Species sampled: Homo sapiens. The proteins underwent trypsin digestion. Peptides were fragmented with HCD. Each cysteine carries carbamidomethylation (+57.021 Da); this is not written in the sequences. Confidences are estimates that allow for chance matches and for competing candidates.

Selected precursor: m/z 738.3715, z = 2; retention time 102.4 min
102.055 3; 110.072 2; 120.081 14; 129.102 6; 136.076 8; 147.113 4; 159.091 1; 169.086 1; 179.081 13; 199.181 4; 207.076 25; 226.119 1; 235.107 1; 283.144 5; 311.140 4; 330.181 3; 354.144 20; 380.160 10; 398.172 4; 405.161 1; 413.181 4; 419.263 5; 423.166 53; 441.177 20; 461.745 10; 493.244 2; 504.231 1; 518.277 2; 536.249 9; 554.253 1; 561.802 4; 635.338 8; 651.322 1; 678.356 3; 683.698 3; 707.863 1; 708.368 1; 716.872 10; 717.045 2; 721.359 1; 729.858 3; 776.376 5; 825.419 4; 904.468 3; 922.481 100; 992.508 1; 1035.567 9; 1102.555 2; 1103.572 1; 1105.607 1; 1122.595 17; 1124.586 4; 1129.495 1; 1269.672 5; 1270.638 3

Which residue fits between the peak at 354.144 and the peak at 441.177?
The observed gap, 87.033, agrees with the residue mass of serine (S), 87.032.

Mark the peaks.
147.113 is y1 | 419.263 is y4 | 678.356 is y6 | 825.419 is y7 | 922.481 is y8 | 461.745 is y8(2+) | 1035.567 is y9 | 518.277 is y9(2+) | 1122.595 is y10 | 561.802 is y10(2+) | 1269.672 is y11 | 635.338 is y11(2+) | 207.076 is b1 | 354.144 is b2 | 441.177 is b3 | 554.253 is b4 | 651.322 is b5 | 129.102 is y1-H2O | 904.468 is y8-H2O | 423.166 is b3-H2O | 536.249 is b4-H2O | 179.081 is a1 | 413.181 is a3 | 729.858 is parent-NH3(2+) | 235.107 is internal-FS | 405.161 is internal-PFC | 504.231 is internal-PFCV | 120.081 is imm F | 136.076 is imm Y

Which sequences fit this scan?
#1 [+43.0058]-YFSLPFCVGSKK 99%